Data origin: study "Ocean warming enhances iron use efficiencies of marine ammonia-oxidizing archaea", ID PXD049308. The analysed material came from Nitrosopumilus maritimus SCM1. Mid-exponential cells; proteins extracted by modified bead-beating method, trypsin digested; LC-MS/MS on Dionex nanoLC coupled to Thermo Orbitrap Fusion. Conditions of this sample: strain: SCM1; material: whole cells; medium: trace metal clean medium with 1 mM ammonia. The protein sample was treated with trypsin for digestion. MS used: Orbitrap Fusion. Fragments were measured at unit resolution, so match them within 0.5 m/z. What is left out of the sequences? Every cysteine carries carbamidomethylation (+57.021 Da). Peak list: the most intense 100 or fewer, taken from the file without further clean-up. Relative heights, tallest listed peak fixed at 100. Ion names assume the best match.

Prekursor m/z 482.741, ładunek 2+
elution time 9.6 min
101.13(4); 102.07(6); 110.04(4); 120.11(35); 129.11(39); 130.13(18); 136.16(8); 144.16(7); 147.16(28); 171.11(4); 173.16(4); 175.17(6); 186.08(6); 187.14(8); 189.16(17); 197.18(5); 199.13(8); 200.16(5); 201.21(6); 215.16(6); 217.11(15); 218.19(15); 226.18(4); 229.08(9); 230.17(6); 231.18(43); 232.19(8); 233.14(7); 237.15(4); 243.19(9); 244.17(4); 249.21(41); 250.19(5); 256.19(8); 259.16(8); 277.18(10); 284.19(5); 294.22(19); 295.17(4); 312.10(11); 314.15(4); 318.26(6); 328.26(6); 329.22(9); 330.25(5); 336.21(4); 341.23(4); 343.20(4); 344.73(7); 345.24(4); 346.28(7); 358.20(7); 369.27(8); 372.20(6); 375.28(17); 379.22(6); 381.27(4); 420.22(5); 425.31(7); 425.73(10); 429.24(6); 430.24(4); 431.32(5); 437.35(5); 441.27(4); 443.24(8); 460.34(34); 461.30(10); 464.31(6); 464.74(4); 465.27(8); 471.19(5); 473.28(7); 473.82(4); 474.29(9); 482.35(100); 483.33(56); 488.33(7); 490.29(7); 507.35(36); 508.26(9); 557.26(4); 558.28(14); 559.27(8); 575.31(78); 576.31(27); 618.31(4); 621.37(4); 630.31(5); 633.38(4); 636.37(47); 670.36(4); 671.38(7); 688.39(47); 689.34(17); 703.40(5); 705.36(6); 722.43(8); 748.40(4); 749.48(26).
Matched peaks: 102.07 -> a1, 120.11 -> immonium F, 129.11 -> y1-H2O, 147.16 -> y1, 201.21 -> y2-NH3, 218.19 -> y2, 249.21 -> a2, 259.16 -> b2-H2O, 277.18 -> b2, 328.26 -> y3-H2O, 329.22 -> y3-NH3, 344.73 -> y6 2+, 346.28 -> y3, 372.20 -> b3-H2O, 443.24 -> y4-NH3, 460.34 -> y4, 461.30 -> y4 M+1, 557.26 -> y5-H2O, 558.28 -> y5-NH3, 575.31 -> y5, 576.31 -> y5 M+1, 670.36 -> y6-H2O, 671.38 -> y6-NH3, 688.39 -> y6, 689.34 -> y6 M+1
Peptide call: EFLDNQAK
Confidence: 99%
Modified residues: none; Formula: C42H65N11O15; Share of listed intensity explained: 38%; Backbone bonds with an ion: 6 of 7; Source protein: Acylneuraminate cytidylyltransferase (Nmar_0149, A9A1S8); Protein positions: 234-241; Residues whose order the peaks leave open: E1-F2